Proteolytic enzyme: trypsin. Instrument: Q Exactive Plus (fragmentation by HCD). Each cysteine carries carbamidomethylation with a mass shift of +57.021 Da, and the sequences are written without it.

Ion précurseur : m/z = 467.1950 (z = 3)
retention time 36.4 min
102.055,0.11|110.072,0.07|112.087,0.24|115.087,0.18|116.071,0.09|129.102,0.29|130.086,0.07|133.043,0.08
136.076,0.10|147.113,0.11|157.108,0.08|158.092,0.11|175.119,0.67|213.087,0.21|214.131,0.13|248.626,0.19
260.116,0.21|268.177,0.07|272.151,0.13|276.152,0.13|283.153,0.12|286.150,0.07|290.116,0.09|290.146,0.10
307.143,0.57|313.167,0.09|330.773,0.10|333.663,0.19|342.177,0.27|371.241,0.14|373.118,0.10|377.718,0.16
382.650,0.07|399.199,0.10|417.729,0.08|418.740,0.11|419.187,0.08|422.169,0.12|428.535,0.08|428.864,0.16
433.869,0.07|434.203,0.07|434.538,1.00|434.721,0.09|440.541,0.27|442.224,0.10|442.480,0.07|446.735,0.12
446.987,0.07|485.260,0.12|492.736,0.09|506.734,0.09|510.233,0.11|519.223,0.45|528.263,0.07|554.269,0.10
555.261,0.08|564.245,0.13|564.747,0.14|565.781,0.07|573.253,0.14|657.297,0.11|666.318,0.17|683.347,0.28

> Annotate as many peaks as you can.
175.12	y1 +R
290.15	y2 +D
419.19	y3 +E
510.23	y7^2
214.13	b2 +RG
157.11	y1-H2O
158.09	y1-NH3
573.25	y9-H3PO4^2
283.15	b3-H3PO4
313.17	b5-H3PO4^2
506.73	b8-H3PO4^2
564.25	b9-H3PO4^2
434.54	precursor-H3PO4^3
102.06	immonium E
112.09	immonium R-NH3
564.75	b9-H3PO4^2+i

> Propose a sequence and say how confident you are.
RGS[+79.9663]WREEEDR, probability 99%

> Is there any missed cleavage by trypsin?
2 altogether: after R1 and R5.

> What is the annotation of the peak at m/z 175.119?
At m/z 175.119 the ion is y1, which denotes the last residue (R), charge 1+.

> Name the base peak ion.
The m/z 434.538 peak is precursor-H3PO4^3, meaning the whole peptide after loss of phosphoric acid.

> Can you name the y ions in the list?
y1, y2, y3 and y7.